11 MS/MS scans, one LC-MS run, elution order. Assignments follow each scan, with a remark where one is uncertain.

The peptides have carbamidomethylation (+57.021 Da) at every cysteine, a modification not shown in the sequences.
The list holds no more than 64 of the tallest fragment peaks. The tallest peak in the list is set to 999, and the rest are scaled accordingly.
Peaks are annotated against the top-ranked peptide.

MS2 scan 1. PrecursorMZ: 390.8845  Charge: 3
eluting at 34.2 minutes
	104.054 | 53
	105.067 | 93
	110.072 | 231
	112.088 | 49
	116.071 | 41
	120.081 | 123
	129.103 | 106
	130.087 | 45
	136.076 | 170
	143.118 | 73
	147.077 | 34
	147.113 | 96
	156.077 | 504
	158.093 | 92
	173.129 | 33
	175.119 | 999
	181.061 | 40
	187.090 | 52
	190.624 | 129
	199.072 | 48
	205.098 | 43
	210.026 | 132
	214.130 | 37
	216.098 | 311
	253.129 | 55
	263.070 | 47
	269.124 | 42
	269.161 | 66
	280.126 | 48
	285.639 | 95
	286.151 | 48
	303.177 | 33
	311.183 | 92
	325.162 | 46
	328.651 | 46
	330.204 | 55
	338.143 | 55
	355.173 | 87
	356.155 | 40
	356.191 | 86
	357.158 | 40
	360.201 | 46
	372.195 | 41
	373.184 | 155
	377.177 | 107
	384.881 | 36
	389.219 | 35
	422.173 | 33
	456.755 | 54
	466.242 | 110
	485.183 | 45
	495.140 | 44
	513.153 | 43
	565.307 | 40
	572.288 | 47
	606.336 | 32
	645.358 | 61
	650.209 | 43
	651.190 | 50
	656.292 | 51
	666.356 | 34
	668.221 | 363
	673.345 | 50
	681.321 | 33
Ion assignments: 175.12 is y1, 466.24 is y3, 565.31 is y4, 666.36 is y5, 214.13 is b2, 311.18 is b3, 606.34 is b6, 158.09 is y1-NH3, 384.88 is precursor-H2O 3+, 112.09 is immonium R-NH3
ID: GRPPPTVTW[+3.9949]R
Confidence: probable, 90%
Next best: none
Formula: C52H83N17O14; Explained intensity: 25%; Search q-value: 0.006; Residues whose order the peaks leave open: G1-R2, T8-W9

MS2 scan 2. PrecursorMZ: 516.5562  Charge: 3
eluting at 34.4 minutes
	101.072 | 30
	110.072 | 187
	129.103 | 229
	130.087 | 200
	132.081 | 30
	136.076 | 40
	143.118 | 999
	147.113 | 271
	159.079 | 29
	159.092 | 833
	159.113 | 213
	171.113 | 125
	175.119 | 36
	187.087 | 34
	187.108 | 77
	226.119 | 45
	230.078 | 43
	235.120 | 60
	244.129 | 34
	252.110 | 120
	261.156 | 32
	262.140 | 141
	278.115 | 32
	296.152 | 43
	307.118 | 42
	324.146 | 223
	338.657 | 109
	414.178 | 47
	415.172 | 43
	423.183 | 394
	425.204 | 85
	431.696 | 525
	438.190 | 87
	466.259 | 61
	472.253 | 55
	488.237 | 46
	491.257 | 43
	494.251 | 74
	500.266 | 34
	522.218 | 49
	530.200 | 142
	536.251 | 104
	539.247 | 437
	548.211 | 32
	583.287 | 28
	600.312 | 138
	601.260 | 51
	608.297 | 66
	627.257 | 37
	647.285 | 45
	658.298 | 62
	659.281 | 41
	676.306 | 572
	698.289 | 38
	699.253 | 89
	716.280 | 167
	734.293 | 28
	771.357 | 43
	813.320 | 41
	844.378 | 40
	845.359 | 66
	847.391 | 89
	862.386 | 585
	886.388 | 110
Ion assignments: 147.11 is y1, 261.16 is y2, 536.25 is y5, 627.26 is b6, 698.29 is b7, 813.32 is b8, 129.10 is y1-H2O, 130.09 is y1-NH3, 244.13 is y2-NH3, 472.25 is y5-CH4SO, 600.31 is y6-CH4SO, 647.29 is y6-NH3, 324.15 is y6-NH3 2+, 101.07 is immonium Q, 110.07 is immonium H
ID: HP[+15.9949]GDFGADAQGAM[+15.9949]NK
Confidence: uncertain, 40%
Next best: something else, uncertain, 60%

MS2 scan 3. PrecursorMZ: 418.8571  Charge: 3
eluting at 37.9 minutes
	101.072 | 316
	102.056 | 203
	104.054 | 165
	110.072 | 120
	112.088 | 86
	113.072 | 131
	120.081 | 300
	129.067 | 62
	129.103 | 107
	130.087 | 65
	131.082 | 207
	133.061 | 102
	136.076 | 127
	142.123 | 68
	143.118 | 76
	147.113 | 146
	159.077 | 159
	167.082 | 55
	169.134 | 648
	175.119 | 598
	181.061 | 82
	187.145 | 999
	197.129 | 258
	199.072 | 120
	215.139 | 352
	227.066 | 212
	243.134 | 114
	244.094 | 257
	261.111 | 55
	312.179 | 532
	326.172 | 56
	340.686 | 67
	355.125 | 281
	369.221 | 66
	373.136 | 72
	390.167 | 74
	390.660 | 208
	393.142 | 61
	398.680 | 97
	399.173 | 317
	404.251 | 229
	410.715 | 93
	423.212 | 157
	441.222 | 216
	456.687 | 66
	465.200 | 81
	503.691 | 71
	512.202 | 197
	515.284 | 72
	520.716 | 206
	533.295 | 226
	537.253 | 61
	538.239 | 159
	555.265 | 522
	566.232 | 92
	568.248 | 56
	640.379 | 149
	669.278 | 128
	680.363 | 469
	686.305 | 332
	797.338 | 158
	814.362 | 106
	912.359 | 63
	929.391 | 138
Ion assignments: 175.12 is y1, 312.18 is y2, 441.22 is y3, 555.27 is y4, 686.31 is y5, 814.36 is y6, 929.39 is y7, 465.20 is y7 2+, 520.72 is y8 2+, 215.14 is b2, 326.17 is b3, 423.21 is y3-H2O, 537.25 is y4-H2O, 538.24 is y4-NH3, 669.28 is y5-NH3, 797.34 is y6-NH3, 398.68 is y6-H2O 2+, 399.17 is y6-NH3 2+, 912.36 is y7-NH3, 456.69 is y7-NH3 2+, 512.20 is y8-NH3 2+, 568.25 is y9-H2O 2+, 197.13 is b2-H2O, 187.15 is a2, 199.07 is internal E[-18.0106]D-CO, 227.07 is internal E[-18.0106]D, 244.09 is internal DQ, 355.13 is internal E[-18.0106]DQ, 101.07 is immonium Q, 102.06 is immonium E, 104.05 is immonium M, 110.07 is immonium H, 112.09 is immonium R-NH3
ID: TLE[-18.0106]DQMNEHR
Confidence: probable, 85%
Next best: something else, outside chance, 15%
Formula: C50H79N17O19S; Explained intensity: 63%; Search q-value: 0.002; From protein: Myosin-7 (MYH7, P12883); Residues whose order the peaks leave open: T1-L2

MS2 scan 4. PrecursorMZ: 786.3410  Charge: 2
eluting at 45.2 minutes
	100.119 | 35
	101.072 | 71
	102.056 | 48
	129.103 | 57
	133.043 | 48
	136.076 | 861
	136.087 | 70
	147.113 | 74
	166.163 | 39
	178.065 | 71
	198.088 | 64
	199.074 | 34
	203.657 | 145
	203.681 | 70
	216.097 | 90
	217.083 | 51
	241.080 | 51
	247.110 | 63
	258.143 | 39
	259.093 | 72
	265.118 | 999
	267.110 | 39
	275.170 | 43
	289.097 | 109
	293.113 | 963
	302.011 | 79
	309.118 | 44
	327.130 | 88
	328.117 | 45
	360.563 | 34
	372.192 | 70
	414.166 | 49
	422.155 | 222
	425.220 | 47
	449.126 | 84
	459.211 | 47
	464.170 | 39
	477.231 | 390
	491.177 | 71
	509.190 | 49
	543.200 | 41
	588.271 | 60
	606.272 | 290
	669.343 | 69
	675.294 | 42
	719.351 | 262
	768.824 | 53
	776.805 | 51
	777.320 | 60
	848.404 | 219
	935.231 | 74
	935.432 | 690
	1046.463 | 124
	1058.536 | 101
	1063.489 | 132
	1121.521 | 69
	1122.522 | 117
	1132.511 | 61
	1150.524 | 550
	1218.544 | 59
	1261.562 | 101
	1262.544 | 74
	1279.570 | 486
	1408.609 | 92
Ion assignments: 147.11 is y1, 275.17 is y2, 477.23 is y4, 606.27 is y5, 719.35 is y6, 848.40 is y7, 935.43 is y8, 1063.49 is y9, 1150.52 is y10, 1279.57 is y11, 1408.61 is y12, 293.11 is b2, 422.16 is b3, 509.19 is b4, 129.10 is y1-H2O, 258.14 is y2-NH3, 372.19 is y3-H2O, 588.27 is y5-H2O, 459.21 is y8-H2O 2+, 1046.46 is y9-NH3, 1132.51 is y10-H2O, 1261.56 is y11-H2O, 1262.54 is y11-NH3, 491.18 is b4-H2O, 265.12 is a2, 198.09 is internal SQ-H2O, 199.07 is internal ES-H2O, 216.10 is internal SQ, 217.08 is internal ES, 241.08 is internal EE-H2O, 259.09 is internal EE, 101.07 is immonium Q, 102.06 is immonium E, 136.08 is immonium Y
ID: YEESQSELESS[+27.9949]QK
Confidence: uncertain, 55%
Next best: YEESQSELES[+27.9949]SQK, outside chance, 35%
The peaks do not settle the modification site.

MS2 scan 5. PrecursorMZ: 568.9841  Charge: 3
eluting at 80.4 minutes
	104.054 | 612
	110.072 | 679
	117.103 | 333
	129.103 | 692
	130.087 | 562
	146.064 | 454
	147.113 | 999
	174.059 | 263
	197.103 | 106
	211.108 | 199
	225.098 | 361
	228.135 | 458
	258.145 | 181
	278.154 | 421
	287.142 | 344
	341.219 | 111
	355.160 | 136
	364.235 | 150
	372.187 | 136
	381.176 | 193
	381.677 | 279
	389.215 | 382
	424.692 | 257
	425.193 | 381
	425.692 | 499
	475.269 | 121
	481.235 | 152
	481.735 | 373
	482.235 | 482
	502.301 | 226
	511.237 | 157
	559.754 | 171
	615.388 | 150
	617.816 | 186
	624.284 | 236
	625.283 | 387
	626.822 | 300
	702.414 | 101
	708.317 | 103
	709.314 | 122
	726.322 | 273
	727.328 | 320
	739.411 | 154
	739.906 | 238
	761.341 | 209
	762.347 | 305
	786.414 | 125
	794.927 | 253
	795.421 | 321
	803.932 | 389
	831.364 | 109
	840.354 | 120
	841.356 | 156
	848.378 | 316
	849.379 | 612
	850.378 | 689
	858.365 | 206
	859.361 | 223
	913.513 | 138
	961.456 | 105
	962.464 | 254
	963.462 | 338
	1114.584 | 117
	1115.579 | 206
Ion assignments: 147.11 is y1, 389.22 is y3, 502.30 is y4, 615.39 is y5, 702.41 is y6, 1114.58 is y10, 739.41 is y13 2+, 228.14 is b2, 341.22 is b3, 129.10 is y1-H2O, 130.09 is y1-NH3, 258.15 is y2-NH3, 372.19 is y3-NH3, 617.82 is y11-NH3 2+, 794.93 is y14-NH3 2+, 211.11 is b2-NH3, 364.24 is internal LLH, 110.07 is immonium H, 739.91 is y13 2+ isotope
ID: VQLLHSQNT[-18.0106]SLINQK
Confidence: uncertain, 55%
Next best: VQLLHS[-18.0106]QNTSLINQK, outside chance, 30%; something else, outside chance, 15%
The peaks do not settle the modification site.

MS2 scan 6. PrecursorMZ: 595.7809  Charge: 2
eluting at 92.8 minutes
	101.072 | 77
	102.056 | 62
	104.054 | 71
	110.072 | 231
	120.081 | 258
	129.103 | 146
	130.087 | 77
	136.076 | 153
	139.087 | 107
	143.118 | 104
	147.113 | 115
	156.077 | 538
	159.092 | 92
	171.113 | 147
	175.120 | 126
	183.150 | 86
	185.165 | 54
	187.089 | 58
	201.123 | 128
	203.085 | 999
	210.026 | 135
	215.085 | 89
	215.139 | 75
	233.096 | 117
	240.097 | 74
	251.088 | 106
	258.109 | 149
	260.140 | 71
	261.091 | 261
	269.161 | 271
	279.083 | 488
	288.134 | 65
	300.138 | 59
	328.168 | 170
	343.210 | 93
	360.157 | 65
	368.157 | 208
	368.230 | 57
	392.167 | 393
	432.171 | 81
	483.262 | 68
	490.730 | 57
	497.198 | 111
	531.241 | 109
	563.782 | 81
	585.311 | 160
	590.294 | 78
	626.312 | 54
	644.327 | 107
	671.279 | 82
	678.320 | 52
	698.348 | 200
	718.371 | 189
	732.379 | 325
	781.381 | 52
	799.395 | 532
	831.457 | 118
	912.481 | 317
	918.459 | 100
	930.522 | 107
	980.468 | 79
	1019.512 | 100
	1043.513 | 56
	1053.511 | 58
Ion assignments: 156.08 is y1, 269.16 is y2, 368.23 is y3, 483.26 is y4, 698.35 is y6, 799.40 is y7, 912.48 is y8, 1043.51 is y9, 279.08 is b2, 392.17 is b3, 781.38 is y7-H2O, 215.09 is b2-CH4SO, 328.17 is b3-CH4SO, 251.09 is a2, 563.78 is precursor-CH4SO 2+, 432.17 is internal TSQD, 101.07 is immonium Q, 104.05 is immonium M, 110.07 is immonium H
ID: M[+15.9949]MITSQDVLH
Confidence: probable, 85%
Next best: MM[+15.9949]ITSQDVLH, outside chance, 10%
The peaks do not settle the modification site.
Formula: C49H83N13O17S2; Explained intensity: 39%; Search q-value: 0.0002; From protein: Cytochrome c oxidase subunit 2 (MT-CO2, P00403); Specificity: one end was not made by the enzyme; Residues whose order the peaks leave open: S5-Q6

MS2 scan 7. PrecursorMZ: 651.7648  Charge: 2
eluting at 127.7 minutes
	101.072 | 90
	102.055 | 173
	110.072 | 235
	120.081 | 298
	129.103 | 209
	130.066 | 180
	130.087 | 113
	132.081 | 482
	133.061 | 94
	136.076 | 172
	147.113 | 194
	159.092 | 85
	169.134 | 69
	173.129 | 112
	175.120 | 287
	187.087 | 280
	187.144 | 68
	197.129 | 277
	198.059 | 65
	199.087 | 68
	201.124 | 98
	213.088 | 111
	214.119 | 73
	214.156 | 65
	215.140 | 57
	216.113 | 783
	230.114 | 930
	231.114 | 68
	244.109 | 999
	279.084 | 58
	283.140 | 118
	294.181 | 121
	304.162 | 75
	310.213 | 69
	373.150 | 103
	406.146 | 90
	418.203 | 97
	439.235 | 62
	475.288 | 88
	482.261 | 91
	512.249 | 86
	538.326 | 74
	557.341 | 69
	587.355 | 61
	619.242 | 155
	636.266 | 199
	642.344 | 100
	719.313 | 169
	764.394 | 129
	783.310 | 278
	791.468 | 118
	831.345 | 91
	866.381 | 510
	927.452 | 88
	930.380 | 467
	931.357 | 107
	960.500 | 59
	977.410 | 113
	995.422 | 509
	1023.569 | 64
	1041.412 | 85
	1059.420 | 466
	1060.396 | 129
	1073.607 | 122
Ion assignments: 175.12 is y1, 304.16 is y2, 418.20 is y3, 783.31 is y5, 930.38 is y6, 1059.42 is y7, 244.11 is b2, 373.15 is b3, 619.24 is y4-NH3, 719.31 is y5-CH4SO, 866.38 is y6-CH4SO, 995.42 is y7-CH4SO, 1041.41 is y7-H2O, 216.11 is a2, 102.06 is immonium E, 120.08 is immonium F, 159.09 is immonium W
ID: GWEFM[+15.9949]W[+31.9898]NER
Confidence: probable, 90%
Next best: none
Formula: C58H75N15O18S; Explained intensity: 46%; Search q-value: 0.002; Residues whose order the peaks leave open: G1-W2, M5-W6

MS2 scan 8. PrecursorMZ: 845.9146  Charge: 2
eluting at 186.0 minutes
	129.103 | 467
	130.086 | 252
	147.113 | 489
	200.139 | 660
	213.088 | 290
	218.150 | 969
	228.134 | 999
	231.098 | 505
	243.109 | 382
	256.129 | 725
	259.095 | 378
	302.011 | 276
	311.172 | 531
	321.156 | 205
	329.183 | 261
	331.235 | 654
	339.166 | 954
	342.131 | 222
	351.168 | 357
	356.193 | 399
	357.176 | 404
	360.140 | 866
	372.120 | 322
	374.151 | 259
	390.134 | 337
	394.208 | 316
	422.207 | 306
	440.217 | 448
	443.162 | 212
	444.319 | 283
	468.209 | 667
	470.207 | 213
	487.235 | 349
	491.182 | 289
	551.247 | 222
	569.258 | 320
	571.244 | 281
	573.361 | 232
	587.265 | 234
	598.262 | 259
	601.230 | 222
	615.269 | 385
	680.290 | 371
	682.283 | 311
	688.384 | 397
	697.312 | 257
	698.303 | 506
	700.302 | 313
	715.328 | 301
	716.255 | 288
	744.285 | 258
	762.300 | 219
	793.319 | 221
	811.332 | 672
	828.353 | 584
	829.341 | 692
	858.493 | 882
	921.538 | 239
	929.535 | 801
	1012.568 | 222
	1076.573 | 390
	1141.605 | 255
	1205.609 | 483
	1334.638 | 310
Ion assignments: 147.11 is y1, 218.15 is y2, 331.24 is y3, 444.32 is y4, 573.36 is y5, 688.38 is y6, 858.49 is y8, 929.54 is y9, 1076.57 is y10, 1205.61 is y11, 1334.64 is y12, 256.13 is b2, 357.18 is b3, 615.27 is b5, 762.30 is b6, 129.10 is y1-H2O, 130.09 is y1-NH3, 200.14 is y2-H2O, 1012.57 is y10-CH4SO, 1141.61 is y11-CH4SO, 339.17 is b3-H2O, 468.21 is b4-H2O, 698.30 is b6-CH4SO, 744.29 is b6-H2O, 228.13 is a2, 329.18 is a3, 587.27 is a5, 213.09 is internal TE-H2O, 231.10 is internal TE, 259.10 is internal EE, 342.13 is internal TEE-H2O, 360.14 is internal TEE
ID: [+27.9949]-NLTEEM[+15.9949]AGLDEIIAK
Confidence: probable, 85%
Next best: something else, outside chance, 15%
Formula: C71H119N17O28S; Explained intensity: 59%; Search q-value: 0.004; Residues whose order the peaks leave open: N1-L2, G8-L9

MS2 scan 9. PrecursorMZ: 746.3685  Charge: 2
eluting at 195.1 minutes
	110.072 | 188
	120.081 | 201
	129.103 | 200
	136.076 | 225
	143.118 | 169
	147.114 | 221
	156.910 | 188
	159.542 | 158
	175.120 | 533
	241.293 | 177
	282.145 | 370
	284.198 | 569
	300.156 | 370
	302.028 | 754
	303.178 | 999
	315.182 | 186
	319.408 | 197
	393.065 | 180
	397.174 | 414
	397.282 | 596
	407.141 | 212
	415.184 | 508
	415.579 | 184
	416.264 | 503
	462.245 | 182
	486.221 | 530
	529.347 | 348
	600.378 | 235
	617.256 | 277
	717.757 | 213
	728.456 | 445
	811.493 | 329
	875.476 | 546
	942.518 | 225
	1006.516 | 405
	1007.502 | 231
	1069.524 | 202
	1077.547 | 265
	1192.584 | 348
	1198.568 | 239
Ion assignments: 175.12 is y1, 303.18 is y3, 416.26 is y4, 529.35 is y5, 600.38 is y6, 875.48 is y8, 1006.52 is y9, 1077.55 is y10, 1192.58 is y11, 300.16 is b3, 415.18 is b4, 486.22 is b5, 617.26 is b6, 942.52 is y9-CH4SO, 282.15 is b3-H2O, 397.17 is b4-H2O, 284.20 is internal LLG, 407.14 is internal MM[+15.9949]Q
ID: [+27.9949]-ISADAMM[+15.9949]QALLGAR
Confidence: probable, 85%
Next best: something else, outside chance, 15%
Formula: C61H106N18O21S2; Explained intensity: 57%; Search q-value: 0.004; From protein: Troponin I, cardiac muscle (TNNI3, P19429); Residues whose order the peaks leave open: I1-A3, M7-Q8, G12-A13

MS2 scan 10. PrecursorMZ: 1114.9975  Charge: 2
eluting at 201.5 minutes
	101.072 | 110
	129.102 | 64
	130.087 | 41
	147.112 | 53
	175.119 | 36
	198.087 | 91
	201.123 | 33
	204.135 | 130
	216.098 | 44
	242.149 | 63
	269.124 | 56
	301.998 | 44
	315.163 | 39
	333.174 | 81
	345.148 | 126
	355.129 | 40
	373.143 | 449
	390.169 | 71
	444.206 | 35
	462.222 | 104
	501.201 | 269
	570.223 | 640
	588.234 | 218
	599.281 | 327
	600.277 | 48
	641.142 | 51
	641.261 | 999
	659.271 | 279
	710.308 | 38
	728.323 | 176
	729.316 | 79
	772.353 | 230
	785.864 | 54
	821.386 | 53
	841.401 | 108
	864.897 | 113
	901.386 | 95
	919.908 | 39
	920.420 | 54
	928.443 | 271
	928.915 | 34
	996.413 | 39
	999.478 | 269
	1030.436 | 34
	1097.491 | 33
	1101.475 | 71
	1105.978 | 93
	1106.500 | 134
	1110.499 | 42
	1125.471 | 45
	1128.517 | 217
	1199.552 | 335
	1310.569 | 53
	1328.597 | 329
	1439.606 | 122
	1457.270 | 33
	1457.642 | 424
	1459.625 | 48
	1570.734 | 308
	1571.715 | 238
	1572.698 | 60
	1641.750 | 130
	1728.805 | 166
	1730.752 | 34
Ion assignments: 147.11 is y1, 204.14 is y2, 333.17 is y3, 462.22 is y4, 599.28 is y5, 728.32 is y6, 841.40 is y7, 928.44 is y8, 999.48 is y9, 1128.52 is y10, 1199.55 is y11, 600.28 is y11 2+, 1328.60 is y12, 1457.64 is y13, 729.32 is y13 2+, 1570.73 is y14, 785.86 is y14 2+, 1641.75 is y15, 821.39 is y15 2+, 1728.81 is y16, 864.90 is y16 2+, 920.42 is y17 2+, 390.17 is b3, 501.20 is b4, 588.23 is b5, 659.27 is b6, 772.35 is b7, 901.39 is b8, 1030.44 is b9, 1101.48 is b10, 129.10 is y1-H2O, 130.09 is y1-NH3, 315.16 is y3-H2O, 444.21 is y4-H2O, 710.31 is y6-H2O, 1110.50 is y10-H2O, 1310.57 is y12-H2O, 1439.61 is y13-H2O, 570.22 is b5-H2O, 641.26 is b6-H2O, 1105.98 is precursor-H2O 2+, 1106.50 is precursor-NH3 2+, 201.12 is internal SL
ID: M[+15.9949]ELQ[-17.0265]SALEEAEASLEHEEGK
Confidence: favoured, 70%
Next best: something else, outside chance, 30%

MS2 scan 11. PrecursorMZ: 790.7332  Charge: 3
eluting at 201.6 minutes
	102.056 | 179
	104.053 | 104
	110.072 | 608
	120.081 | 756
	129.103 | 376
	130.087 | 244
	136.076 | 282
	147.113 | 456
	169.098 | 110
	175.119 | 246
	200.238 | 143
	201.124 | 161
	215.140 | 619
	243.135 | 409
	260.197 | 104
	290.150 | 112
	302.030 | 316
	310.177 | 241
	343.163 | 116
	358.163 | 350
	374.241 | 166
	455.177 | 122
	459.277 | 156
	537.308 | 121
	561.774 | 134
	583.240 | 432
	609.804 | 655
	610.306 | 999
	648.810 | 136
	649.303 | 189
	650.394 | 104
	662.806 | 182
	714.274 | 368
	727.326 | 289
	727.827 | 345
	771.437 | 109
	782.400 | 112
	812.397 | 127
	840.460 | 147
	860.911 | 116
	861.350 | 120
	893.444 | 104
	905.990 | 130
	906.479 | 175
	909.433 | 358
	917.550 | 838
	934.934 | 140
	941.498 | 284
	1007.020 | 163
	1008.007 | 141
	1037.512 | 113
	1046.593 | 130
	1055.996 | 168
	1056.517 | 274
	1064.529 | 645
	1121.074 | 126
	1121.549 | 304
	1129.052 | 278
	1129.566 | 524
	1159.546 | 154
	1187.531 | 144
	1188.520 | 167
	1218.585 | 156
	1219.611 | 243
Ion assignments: none made
ID: unknown

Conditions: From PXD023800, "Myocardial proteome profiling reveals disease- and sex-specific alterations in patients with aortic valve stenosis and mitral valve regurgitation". The biological material was derived from Homo sapiens. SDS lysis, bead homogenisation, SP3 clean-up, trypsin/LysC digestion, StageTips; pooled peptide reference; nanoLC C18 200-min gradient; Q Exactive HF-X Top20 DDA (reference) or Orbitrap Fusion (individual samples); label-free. Conditions of this sample: run type: pooled QC; method: Q Exactive HF-X, label-free data-dependent acquisition, unfractionated. The digesting enzyme was trypsin. The peptide ions were fragmented by HCD.